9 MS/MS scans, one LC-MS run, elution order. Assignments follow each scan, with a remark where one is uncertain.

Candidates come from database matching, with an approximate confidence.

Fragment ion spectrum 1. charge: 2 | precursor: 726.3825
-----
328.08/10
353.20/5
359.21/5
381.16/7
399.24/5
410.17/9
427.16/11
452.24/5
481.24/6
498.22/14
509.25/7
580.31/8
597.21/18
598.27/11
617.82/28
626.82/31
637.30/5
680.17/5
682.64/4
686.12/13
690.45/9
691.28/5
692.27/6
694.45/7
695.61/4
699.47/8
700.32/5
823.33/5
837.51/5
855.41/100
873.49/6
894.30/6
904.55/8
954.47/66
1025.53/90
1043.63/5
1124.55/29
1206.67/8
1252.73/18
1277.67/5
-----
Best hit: AQQVAVQEQE(-h2o)IAR, favoured; AQQVAVQE(-h2o)QEIAR, outside chance
These differ only in where the modification sits.
Peak assignments (top candidate): 359.21 [y3], 598.27 [y5], 855.41 [y7], 954.47 [y8], 1025.53 [y9], 1124.55 [y10], 1252.73 [y11], 626.82 [y11++], 328.08 [b3], 427.16 [b4], 498.22 [b5], 597.21 [b6], 1206.67 [b11], 1277.67 [b12], 452.24 [y4-H2O], 617.82 [y11-H2O++], 410.17 [b4-NH3], 481.24 [b5-NH3], 399.24 [a4]

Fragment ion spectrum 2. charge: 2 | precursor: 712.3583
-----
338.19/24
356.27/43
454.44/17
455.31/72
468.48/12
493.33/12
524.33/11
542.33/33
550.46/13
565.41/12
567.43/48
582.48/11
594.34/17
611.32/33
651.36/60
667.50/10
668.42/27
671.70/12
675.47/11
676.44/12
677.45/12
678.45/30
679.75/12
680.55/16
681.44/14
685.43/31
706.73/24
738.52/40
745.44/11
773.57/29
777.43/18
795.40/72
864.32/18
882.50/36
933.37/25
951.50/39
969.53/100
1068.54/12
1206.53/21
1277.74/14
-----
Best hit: (fo)-ITLVSSGSGTM(ox)GAAK, probable
Peak assignments: 493.33 [y5], 594.34 [y6], 651.36 [y7], 738.52 [y8], 795.40 [y9], 882.50 [y10], 969.53 [y11], 1068.54 [y12], 356.27 [b3], 455.31 [b4], 542.33 [b5], 773.57 [b8], 1206.53 [b13], 1277.74 [b14], 777.43 [y9-H2O], 582.48 [y13-H2O++], 338.19 [b3-H2O], 524.33 [b5-H2O], 611.32 [b6-H2O], 668.42 [b7-H2O], 745.44 [a8]

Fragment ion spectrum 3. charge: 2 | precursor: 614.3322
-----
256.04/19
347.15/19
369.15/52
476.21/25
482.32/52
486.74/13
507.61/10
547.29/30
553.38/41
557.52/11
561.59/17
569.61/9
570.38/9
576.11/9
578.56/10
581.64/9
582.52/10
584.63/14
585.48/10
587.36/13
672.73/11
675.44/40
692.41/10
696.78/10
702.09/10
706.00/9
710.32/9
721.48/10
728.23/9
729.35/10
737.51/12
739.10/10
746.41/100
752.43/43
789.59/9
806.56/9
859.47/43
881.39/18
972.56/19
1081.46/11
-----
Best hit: (fo)-QVLLAQAEAEK, probable
Peak assignments: 347.15 [y3], 476.21 [y4], 547.29 [y5], 675.44 [y6], 746.41 [y7], 859.47 [y8], 972.56 [y9], 486.74 [y9++], 256.04 [b2], 369.15 [b3], 482.32 [b4], 553.38 [b5], 752.43 [b7], 881.39 [b8], 1081.46 [b10], 729.35 [y7-NH3]

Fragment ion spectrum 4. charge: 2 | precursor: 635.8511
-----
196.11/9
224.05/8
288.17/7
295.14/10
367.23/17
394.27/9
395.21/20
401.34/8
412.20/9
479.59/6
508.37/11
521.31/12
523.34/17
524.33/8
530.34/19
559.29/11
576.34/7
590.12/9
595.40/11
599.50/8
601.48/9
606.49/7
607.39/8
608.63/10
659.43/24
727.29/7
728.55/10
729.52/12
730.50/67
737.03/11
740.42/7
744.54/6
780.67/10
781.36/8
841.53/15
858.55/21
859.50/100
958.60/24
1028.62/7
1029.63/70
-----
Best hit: QIAVEAQ(deam)EILR, secure
Peak assignments: 288.17 [y2], 401.34 [y3], 530.34 [y4], 659.43 [y5], 730.50 [y6], 859.50 [y7], 958.60 [y8], 1029.63 [y9], 412.20 [b4], 841.53 [y7-H2O], 224.05 [b2-H2O], 295.14 [b3-H2O], 394.27 [b4-H2O], 395.21 [b4-NH3], 523.34 [b5-H2O], 595.40 [b6-NH3]

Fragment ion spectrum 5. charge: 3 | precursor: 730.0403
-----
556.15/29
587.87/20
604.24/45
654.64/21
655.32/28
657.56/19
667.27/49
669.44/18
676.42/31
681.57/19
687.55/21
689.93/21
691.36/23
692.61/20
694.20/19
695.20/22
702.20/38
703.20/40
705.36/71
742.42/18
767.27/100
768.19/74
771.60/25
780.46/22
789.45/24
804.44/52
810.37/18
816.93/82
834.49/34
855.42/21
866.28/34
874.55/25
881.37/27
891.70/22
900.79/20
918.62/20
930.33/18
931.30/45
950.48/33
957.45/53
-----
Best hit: VDEIVVLSGDNSK(fo)VTSEVNR, favoured; VDEIVVLSGDNS(fo)KVTSEVNR, outside chance
These differ only in where the modification sits.
Peak assignments (top candidate): 604.24 [y5], 705.36 [y6], 804.44 [y7], 667.27 [y12++], 767.27 [y14++], 816.93 [y15++], 866.28 [y16++], 556.15 [b5], 655.32 [b6], 855.42 [b8], 742.42 [b14++], 950.48 [b18++]

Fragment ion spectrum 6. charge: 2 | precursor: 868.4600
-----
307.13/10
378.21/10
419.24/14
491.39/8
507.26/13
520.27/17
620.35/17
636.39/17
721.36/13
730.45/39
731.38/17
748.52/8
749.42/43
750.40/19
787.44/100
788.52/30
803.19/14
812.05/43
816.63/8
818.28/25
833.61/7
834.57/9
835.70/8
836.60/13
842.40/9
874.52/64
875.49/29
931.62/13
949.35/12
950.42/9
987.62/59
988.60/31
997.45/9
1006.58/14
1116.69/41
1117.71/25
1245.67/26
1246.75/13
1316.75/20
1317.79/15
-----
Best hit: unidentified

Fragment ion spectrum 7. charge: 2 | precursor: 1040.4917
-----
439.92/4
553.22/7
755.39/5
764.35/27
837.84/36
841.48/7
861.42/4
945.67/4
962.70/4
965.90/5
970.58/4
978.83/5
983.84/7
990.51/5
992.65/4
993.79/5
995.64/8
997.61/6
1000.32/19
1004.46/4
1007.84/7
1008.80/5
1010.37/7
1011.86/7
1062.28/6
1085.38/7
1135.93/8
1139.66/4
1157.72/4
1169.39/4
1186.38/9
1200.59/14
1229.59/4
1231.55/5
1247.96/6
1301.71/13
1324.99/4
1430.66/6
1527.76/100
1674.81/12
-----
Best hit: IYEFPETDDEEE(-h2o)NKLVK, outside chance; IYEFPETDDEE(-h2o)ENKLVK, outside chance; IYEFPETDDE(-h2o)EENKLVK, outside chance; IYEFPETDD(-h2o)EEENKLVK, outside chance
These differ only in where the modification sits.
Peak assignments (top candidate): 841.48 [y7], 970.58 [y8], 1200.59 [y10], 1301.71 [y11], 1430.66 [y12], 1527.76 [y13], 764.35 [y13++], 1674.81 [y14], 837.84 [y14++], 553.22 [b4], 995.64 [b8], 861.42 [b14++], 755.39 [y13-H2O++]

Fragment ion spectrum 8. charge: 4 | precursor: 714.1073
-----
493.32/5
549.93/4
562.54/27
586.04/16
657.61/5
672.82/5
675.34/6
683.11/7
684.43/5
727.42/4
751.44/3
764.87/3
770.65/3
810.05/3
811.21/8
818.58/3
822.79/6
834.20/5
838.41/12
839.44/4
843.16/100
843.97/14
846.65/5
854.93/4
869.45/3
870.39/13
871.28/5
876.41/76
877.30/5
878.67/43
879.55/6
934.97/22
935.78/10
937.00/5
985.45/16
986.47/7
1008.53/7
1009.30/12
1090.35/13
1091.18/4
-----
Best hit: VQC(cam)C(pam)LYFIAPSGHGLKPLDIEFM(ox)K, outside chance
Peak assignments: 843.16 [y15++], 562.54 [y15+++], 878.67 [y16++], 586.04 [y16+++], 934.97 [y17++], 1090.35 [y19++], 876.41 [y22+++], 675.34 [b5], 838.41 [b6], 985.45 [b7], 839.44 [b6 isotope], 986.47 [b7 isotope]

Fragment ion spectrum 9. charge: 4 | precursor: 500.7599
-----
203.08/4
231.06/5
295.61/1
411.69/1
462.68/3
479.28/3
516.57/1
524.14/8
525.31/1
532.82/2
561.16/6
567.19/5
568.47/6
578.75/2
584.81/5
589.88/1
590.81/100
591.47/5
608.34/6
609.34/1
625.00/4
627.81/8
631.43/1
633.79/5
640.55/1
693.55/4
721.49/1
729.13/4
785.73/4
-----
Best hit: TEAEIAHIALETLE(-h2o)GHQR, uncertain; TEAEIAHIALET(-h2o)LEGHQR, outside chance
These differ only in where the modification sits.
Peak assignments (top candidate): 608.34 [y5], 568.47 [y10++], 625.00 [y11++], 693.55 [y12++], 729.13 [y13++], 785.73 [y14++], 590.81 [y16+++], 231.06 [b2], 479.28 [y4-H2O], 627.81 [y17-H2O+++], 203.08 [a2], 609.34 [y5 isotope]

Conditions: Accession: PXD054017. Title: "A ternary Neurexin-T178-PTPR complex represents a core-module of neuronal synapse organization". Organisms in this study: Mus musculus and Rattus norvegicus. Recorded for this sample: material: brain membrane fraction; treatment: affinity purification with anti-TAFA2; method: Orbitrap Elite, CID top10. Digestion enzyme: trypsin. Peptides were fragmented with CID. The fragment scans are low resolution (about ±0.5 m/z).